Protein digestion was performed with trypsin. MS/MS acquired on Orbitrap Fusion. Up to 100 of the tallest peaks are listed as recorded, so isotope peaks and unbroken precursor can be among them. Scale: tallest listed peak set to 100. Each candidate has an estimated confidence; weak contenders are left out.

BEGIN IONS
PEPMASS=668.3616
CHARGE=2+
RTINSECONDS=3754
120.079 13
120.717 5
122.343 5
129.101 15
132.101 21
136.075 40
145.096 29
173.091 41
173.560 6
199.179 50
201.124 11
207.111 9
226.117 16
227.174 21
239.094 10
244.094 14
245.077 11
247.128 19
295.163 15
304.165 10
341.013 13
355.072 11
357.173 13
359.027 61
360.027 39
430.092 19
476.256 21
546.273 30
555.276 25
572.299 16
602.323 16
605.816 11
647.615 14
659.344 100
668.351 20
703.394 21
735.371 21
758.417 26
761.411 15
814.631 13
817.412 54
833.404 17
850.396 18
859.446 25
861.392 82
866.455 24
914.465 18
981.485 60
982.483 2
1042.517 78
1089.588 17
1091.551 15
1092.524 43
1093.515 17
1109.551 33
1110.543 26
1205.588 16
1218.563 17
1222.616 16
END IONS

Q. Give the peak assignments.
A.
y1	132.10
y2	247.13
y6	703.39
y7	866.46
y8	981.49
y9	1109.55
y9^2	555.28
y10	1222.62
b2	227.17
b6	761.41
b9	1089.59
y3-H2O	357.17
y9-NH3	1092.52
y9-H2O^2	546.27
y10-NH3	1205.59
a2	199.18
prec-H2O^2	659.34
internal SL	201.12
internal QD	244.09
immonium Y	136.08
y8 13C	982.48

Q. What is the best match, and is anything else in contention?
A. ILQDYKSLQDI [near certain, 99%]

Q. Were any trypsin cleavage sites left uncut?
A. Yes, 1: after K6.

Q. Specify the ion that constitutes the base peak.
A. The peak at m/z 659.344 belongs to prec-H2O^2, i.e. the whole peptide after loss of water.

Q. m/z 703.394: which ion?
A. m/z 703.394: y6, the last 6 residues (KSLQDI), charge 1+.

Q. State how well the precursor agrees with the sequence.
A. m/z (calc) = 668.3614; error = +0.3 ppm.